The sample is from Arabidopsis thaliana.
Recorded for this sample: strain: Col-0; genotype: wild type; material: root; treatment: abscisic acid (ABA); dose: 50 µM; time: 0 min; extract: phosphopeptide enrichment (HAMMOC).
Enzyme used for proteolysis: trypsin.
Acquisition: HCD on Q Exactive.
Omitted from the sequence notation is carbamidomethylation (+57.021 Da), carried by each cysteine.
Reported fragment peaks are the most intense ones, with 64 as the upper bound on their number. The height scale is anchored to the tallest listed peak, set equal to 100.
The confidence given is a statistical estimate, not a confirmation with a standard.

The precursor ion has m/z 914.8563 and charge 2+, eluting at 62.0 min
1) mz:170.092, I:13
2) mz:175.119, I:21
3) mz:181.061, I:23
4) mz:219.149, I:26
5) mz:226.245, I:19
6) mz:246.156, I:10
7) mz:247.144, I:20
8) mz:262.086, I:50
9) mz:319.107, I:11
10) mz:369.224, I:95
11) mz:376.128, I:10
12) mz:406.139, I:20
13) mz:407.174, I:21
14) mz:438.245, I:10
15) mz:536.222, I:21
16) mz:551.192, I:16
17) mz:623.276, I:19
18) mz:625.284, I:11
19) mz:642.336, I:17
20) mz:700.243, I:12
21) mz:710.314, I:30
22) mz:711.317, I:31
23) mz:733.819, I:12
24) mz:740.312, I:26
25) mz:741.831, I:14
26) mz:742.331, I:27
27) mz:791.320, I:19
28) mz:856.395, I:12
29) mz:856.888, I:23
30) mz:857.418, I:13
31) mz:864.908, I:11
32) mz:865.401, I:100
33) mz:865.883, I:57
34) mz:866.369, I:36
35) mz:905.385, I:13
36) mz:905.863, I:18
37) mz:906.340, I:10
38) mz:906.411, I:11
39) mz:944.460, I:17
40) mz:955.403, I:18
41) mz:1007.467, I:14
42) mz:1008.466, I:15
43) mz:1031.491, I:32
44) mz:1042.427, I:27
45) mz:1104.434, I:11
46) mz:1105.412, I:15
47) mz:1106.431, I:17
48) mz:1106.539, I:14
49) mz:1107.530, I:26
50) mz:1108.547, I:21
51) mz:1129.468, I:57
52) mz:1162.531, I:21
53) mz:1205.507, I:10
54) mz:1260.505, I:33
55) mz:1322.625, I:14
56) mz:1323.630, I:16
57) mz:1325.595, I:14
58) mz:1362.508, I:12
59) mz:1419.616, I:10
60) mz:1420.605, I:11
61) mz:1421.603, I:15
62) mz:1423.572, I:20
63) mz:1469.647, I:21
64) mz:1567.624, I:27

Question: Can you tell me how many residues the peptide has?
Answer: It has 16 residues.

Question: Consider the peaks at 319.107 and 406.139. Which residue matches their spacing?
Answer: With a residue mass of 87.032, serine (S) matches the gap of 87.032.

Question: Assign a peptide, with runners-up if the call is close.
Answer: NM[+15.9949]GSYMSSSQGFS[+79.9663]PPR (prob. 99%)

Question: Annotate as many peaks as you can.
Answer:
- y1, 175.119
- y3, 369.224
- y4, 536.222
- y6, 740.312
- y8, 955.403
- y9, 1042.427
- y10, 1129.468
- y11, 1260.505
- y12, 1423.572
- y14, 1567.624
- b2, 262.086
- b3, 319.107
- b4, 406.139
- b6, 700.243
- y4-H3PO4, 438.245
- y6-H3PO4, 642.336
- y9-H3PO4, 944.460
- y10-H3PO4, 1031.491
- y11-H3PO4, 1162.531
- y12-H3PO4, 1325.595
- y14-H3PO4, 1469.647
- b5-H2O, 551.192
- b13-H3PO4, 1362.508
- p-NH3++, 906.340

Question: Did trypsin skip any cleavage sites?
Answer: Count: 0.

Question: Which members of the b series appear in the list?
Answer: b2, b3, b4 and b6.